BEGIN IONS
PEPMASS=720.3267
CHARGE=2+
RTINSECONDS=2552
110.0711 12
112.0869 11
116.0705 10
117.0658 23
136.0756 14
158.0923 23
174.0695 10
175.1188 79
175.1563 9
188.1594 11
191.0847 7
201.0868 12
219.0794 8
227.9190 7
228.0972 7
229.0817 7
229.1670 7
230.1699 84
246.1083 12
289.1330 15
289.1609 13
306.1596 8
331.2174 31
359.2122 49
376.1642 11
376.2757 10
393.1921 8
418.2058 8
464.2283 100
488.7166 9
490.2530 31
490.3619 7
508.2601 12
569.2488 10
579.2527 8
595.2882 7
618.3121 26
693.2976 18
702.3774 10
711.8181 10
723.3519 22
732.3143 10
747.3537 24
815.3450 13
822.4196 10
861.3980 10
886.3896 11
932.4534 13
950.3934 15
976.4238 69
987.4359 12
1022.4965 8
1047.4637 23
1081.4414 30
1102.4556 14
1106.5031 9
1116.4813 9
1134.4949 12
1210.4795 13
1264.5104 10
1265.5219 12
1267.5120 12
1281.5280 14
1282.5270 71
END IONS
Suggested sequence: [TMT6plex]-EMQENDASMR, 99%
Modifications: a TMT 6/10/11-plex tag on the N-terminus | Bonds covered: 9 of 9 | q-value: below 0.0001 | Protein's organism: Homo sapiens | Measured neutral mass: 1438.639 Da | Order not fixed by the main ion series: none
Annotation: y1 = 175.1188, y2 = 306.1596, y3 = 393.1921, y4 = 464.2283, y5 = 579.2527, y6 = 693.2976, y8 = 950.3934, y9 = 1081.4414, b1 = 359.2122, b2 = 490.2530, b3 = 618.3121, b4 = 747.3537, b5 = 861.3980, b6 = 976.4238, b7 = 1047.4637, b8 = 1134.4949, b9 = 1265.5219, y1-NH3 = 158.0923, y2-NH3 = 289.1330, y3-NH3 = 376.1642, b8-H2O = 1116.4813, a1 = 331.2174, a8 = 1106.5031, precursor-NH3(2+) = 711.8181, SM-CO internal = 191.0847, SM internal = 219.0794, immonium R-NH3 = 112.0869, tag ion = 230.1699

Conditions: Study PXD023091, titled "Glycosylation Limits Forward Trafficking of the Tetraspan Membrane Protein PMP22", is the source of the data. The sample was taken from Homo sapiens. Recorded for this sample: strain: HEK293; material: cell lysate; treatment: anti-myc co-immunoprecipitation (PMP22 bait); extract: anti-myc immunoprecipitate; method: TMT 6-plex, MudPIT LC-MS/MS. The digest was prepared with trypsin. MS/MS fragmentation: HCD.